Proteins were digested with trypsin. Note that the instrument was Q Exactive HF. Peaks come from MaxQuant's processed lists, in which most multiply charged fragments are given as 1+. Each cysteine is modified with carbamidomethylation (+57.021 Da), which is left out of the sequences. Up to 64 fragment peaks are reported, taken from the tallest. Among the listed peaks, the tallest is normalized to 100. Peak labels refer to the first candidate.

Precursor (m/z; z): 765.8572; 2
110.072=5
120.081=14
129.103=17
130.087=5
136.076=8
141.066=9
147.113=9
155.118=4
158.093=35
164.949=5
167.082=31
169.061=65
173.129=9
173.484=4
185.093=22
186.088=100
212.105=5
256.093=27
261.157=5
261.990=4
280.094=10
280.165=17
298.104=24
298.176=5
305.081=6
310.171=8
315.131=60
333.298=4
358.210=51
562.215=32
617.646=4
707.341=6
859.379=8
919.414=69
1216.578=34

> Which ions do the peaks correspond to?
y1 +K (147.113) | y2 +N (261.157) | y3 +P (358.210) | y6 +AYD (707.341) | y8 +PD (919.414) | y11 +PSI (1216.578) | b2 +NA (186.088) | b3 +E (315.131) | y1-H2O (129.103) | y1-NH3 (130.087) | b2-NH3 (169.061) | b3-NH3 (298.104) | a2 (158.093) | internal-PS-H2O (167.082) | internal-PS (185.093) | internal-PN (212.105) | internal-PSI-H2O (280.165) | internal-PSI (298.176) | internal-PDAYD (562.215) | immonium Y (136.076)

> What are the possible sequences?
NAEPSIPDAYDPNK
Estimated confidence: confident